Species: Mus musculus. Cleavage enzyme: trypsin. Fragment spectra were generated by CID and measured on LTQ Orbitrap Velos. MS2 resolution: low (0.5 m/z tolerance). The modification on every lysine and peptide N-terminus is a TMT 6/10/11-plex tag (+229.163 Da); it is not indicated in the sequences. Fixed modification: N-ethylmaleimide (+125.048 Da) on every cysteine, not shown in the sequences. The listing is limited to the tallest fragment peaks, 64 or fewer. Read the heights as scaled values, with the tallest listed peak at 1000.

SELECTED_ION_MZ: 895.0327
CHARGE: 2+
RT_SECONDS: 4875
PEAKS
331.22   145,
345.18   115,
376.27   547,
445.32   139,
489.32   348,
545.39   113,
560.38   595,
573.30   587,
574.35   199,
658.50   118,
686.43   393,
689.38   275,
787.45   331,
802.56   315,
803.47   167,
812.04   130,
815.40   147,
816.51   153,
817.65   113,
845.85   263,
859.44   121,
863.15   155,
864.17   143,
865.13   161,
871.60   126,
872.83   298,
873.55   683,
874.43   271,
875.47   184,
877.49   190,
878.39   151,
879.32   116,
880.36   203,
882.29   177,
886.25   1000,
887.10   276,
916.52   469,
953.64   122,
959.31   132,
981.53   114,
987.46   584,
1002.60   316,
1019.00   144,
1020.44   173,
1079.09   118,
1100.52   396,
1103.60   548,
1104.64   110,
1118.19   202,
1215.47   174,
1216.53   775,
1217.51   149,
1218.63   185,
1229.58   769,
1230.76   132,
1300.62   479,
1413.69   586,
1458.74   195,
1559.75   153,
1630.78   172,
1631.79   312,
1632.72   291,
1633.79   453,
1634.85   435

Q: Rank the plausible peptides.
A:
#1 TNQLTEALEAIK (confident)

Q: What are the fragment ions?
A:
b1	331.22
y1	376.27
b2	445.32
y2	489.32
a3	545.39
y3	560.38
b3	573.30
b3 M+1	574.35
b4	686.43
y4	689.38
b5	787.45
y5	802.56
y5 M+1	803.47
y6	873.55
y6 M+1	874.43
p-H2O++	886.25
b6	916.52
b7	987.46
y7	1002.60
b8	1100.52
y8	1103.60
y8 M+1	1104.64
y9	1216.53
y9 M+1	1217.51
b9	1229.58
b9 M+1	1230.76
b10	1300.62
b11	1413.69
y11	1458.74

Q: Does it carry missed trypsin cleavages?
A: No missed sites.

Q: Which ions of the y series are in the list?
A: y1, y2, y3, y4, y5, y6, y7, y8, y9 and y11.

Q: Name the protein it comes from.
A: Golgb1 protein (Golgb1, B2RWW2), residues 2426 to 2437.

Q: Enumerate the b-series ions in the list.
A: b1, b2, b3, b4, b5, b6, b7, b8, b9, b10 and b11.